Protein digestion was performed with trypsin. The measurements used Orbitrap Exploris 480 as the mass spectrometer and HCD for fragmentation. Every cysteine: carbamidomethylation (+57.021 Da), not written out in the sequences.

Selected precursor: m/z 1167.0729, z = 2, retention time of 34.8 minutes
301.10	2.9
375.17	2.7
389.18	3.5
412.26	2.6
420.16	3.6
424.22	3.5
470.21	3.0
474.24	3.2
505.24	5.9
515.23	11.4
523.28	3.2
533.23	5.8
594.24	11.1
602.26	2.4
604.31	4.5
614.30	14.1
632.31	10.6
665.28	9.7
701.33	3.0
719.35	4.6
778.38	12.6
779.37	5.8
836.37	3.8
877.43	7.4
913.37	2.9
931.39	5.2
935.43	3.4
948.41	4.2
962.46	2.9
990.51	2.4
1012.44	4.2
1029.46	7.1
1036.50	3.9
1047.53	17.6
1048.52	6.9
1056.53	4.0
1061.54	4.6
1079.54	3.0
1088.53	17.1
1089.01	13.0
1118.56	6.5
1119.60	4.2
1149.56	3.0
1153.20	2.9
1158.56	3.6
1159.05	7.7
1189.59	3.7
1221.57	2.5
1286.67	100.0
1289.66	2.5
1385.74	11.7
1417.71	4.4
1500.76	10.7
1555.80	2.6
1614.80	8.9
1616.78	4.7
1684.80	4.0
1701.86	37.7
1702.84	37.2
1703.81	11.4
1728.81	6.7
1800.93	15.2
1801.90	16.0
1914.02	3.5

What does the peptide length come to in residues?
The peptide is 23 residues long.

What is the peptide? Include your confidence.
GTCTLVSNDVPAAGLVLAGCAMR - 99%

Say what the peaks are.
mz,ion
301.10,b3-H2O
375.17,internal CTL
420.16,b4
474.24,internal CTLV
505.24,a5
515.23,b5-H2O
533.23,b5
594.24,y5
604.31,a6
614.30,b6-H2O
632.31,b6
665.28,y6
701.33,b7-H2O
719.35,b7
778.38,y7
877.43,y8
931.39,b9-NH3
948.41,b9
990.51,y9
1029.46,b10-H2O
1047.53,y10
1079.54,y21-NH3 2+
1118.56,y11
1158.56,precursor-NH3 2+
1286.67,y13
1385.74,y14
1500.76,y15
1555.80,b16
1614.80,y16
1684.80,y17-NH3
1701.86,y17
1800.93,y18
1914.02,y19

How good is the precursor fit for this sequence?
Theory gives m/z 1167.0742; the error is then -1.1 ppm.